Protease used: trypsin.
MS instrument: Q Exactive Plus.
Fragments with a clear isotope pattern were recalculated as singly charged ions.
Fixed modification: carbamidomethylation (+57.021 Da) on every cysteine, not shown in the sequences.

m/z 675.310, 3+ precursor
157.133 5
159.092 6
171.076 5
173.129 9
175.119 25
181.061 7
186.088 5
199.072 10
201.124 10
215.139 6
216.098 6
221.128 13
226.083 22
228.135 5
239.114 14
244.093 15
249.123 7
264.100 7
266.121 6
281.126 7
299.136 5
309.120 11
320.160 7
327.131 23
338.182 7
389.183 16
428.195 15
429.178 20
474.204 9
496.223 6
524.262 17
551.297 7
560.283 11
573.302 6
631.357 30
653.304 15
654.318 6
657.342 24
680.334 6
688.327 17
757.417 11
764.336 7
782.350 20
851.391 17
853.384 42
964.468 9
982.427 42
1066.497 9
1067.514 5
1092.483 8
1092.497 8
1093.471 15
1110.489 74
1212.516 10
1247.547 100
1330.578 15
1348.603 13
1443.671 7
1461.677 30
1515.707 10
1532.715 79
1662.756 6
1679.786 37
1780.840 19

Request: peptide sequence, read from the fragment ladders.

With a charge of 3+, the precursor at m/z 675.310 amounts to 2022.908 Da as a neutral molecule.

y ions read from the C-terminal end; the starting point is water plus a proton (19.018):
y1 175.119: +156.101 = R
y2 338.182: +163.063 = Y
y3 524.262: +186.080 = W
y4 653.304: +129.042 = E
y5 782.350: +129.046 = E
y6 853.384: +71.034 = A
y7 982.427: +129.043 = E
y8 1110.489: +128.062 = Q
y9 1247.547: +137.058 = H
y10 1348.603: +101.056 = T
y11 1461.677: +113.074 = L/I
y12 1532.715: +71.038 = A
y13 1679.786: +147.071 = F
y14 1780.840: +101.054 = T
The last y ion falls 243.08 short of MH+, which corresponds to a gap (could be D + Q, or E + N, in either order)

These singly charged ions give only part of the sequence: (243.08 Da)TFALTHQEAEEWYR. L = Leu or Ile.

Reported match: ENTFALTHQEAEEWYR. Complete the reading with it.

EN weighs 243.086, for the gap of 243.08.
Peptide mass: 2022.907 Da (calculated).

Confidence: 99%
Peak assignments: {"imm(W)": 159.092, "y1": 175.119, "int. LT": 215.139, "a2": 216.098, "int. TF-CO": 221.128, "b2-H2O": 226.083, "int. TH": 239.114, "b2": 244.093, "int. TF": 249.123, "int. TFA": 320.160, "b3-H2O": 327.131, "y2": 338.182, "b4-H2O": 474.204, "y3": 524.262, "y4": 653.304, "y5-H2O": 764.336, "y5": 782.350, "y6": 853.384, "y7": 982.427, "y8-H2O": 1092.483, "y8": 1110.489, "y9": 1247.547, "y10-H2O": 1330.578, "y10": 1348.603, "y11-H2O": 1443.671, "y11": 1461.677, "y12": 1532.715, "y13-NH3": 1662.756, "y13": 1679.786, "y14": 1780.840}